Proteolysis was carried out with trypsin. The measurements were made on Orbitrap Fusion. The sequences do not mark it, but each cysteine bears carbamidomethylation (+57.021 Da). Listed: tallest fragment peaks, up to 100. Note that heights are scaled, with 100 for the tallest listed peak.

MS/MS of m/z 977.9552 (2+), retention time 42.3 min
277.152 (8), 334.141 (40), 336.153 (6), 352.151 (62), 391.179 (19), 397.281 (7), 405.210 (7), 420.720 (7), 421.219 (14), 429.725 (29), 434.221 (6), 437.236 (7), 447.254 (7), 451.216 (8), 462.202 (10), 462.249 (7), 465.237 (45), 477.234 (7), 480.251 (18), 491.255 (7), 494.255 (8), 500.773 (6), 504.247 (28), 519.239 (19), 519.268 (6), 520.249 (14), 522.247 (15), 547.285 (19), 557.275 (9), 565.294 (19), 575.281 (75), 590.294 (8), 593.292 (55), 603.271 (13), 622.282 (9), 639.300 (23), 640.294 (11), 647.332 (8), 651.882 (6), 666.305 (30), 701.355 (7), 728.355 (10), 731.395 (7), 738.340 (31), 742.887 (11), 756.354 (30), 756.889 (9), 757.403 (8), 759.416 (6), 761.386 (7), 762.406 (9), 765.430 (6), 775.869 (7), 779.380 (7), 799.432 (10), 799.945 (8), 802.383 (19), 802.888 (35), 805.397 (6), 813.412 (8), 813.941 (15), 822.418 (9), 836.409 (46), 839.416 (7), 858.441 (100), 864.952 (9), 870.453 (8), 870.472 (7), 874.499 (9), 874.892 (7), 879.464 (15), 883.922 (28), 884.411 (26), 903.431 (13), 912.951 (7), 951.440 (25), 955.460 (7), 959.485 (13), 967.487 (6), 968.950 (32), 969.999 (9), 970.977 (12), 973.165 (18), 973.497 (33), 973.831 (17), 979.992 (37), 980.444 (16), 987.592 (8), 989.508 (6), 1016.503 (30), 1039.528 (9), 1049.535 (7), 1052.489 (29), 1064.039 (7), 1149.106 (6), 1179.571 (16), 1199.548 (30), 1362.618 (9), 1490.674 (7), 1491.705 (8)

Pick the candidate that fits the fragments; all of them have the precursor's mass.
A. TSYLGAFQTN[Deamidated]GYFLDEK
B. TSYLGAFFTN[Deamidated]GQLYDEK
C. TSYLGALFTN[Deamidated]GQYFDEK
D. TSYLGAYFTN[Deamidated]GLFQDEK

Option D. Match counts for b and y ions: 9 for A, 9 for B, 9 for C and 18 for D.

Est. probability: 0.99
Fragment assignments: int YL = 277.152; b3-H2O = 334.141; b3 = 352.151; y3 = 391.179; int YLGA = 405.210; a4 = 437.236; b4 = 465.237; a5 = 494.255; b5-H2O = 504.247; y4 = 519.239; b5 = 522.247; a6 = 565.294; b6-H2O = 575.281; b6 = 593.292; y5 = 666.305; a7 = 728.355; b7-H2O = 738.340; b7 = 756.354; y6-H2O = 761.386; y6 = 779.380; y14^2 = 802.383; y14^2 M+1 = 802.888; y7 = 836.409; y15^2 = 883.922; b8 = 903.431; y8 = 951.440; p-H2O^2 = 968.950; y9 = 1052.489; y10 = 1199.548; y11 = 1362.618; y13 = 1490.674